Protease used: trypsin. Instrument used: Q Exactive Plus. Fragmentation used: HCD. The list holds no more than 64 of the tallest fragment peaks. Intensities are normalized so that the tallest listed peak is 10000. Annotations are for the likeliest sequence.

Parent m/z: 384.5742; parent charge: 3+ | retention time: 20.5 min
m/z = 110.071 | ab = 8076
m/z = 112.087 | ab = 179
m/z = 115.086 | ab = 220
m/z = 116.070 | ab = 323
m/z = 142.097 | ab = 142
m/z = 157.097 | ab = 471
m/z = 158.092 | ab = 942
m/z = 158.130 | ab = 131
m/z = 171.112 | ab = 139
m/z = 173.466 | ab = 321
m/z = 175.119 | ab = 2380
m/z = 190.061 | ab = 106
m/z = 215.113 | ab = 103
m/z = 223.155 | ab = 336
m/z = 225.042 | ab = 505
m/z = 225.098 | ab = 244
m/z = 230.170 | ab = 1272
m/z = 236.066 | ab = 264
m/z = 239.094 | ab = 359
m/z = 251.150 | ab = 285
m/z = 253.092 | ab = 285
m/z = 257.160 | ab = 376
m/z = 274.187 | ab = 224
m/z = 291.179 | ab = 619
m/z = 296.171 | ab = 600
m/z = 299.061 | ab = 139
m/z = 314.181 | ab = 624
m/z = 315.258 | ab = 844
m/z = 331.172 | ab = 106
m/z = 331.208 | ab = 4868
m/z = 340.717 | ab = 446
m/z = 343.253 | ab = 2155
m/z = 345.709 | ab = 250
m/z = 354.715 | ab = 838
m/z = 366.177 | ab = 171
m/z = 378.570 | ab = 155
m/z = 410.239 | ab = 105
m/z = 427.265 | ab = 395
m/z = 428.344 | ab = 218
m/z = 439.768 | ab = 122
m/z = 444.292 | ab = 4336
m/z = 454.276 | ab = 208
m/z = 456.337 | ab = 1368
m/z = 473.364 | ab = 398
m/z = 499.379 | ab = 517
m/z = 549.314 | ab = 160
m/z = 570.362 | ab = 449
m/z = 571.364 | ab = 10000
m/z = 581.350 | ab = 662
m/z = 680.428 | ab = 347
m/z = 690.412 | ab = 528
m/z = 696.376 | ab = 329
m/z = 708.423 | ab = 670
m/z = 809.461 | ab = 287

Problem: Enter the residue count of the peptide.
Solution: 8 residues long.

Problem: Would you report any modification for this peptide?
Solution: Yes, it is modified: a TMT 6/10/11-plex tag on the N-terminus.

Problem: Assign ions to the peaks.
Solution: y(1) at 175.119; y(2) at 274.187; y(3) at 331.208; y(4) at 444.292; y(5) at 581.350; y(5)++ at 291.179; y(6) at 696.376; y(7) at 809.461; b(1) at 343.253; b(2) at 456.337; b(3) at 571.364; b(4) at 708.423; b(4)++ at 354.715; b(6)++ at 439.768; y(1)-NH3 at 158.092; y(2)-NH3 at 257.160; y(3)-NH3 at 314.181; y(4)-NH3 at 427.265; b(4)-H2O at 690.412; b(4)-H2O++ at 345.709; a(1) at 315.258; a(2) at 428.344; a(4) at 680.428; p-H2O+++ at 378.570; int(GV) at 157.097; int(LG) at 171.112; int(HL-CO) at 223.155; int(DH-CO) at 225.098; int(HL) at 251.150; int(DH) at 253.092; int(LDH) at 366.177; immonium H at 110.071; immonium R-NH3 at 112.087; tag ion at 230.170

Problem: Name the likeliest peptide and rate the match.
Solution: (+229.16)-LLDHLGVR
Confidence in the match: secure, 99%
Other contenders: none found